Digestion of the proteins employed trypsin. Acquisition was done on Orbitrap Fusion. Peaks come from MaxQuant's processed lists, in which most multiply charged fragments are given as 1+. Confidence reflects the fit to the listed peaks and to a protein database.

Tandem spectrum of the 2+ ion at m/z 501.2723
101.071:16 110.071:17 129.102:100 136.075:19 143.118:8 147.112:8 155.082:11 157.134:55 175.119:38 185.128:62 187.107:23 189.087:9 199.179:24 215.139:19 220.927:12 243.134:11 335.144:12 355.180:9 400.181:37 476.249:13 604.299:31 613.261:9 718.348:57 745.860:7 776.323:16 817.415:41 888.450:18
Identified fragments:
175.119,y1
476.249,y4
604.299,y6
718.348,y7
817.415,y8
888.450,y9
185.128,b2
157.134,a2
187.107,internal VS
Candidates, best first:
- IAVNGAVSDR [99%]
Mods: none; Formula: C41H72N14O15; Backbone bonds with an ion: 6 of 9; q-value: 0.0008; Order not shown by the fragments: G5-A6, V7-D9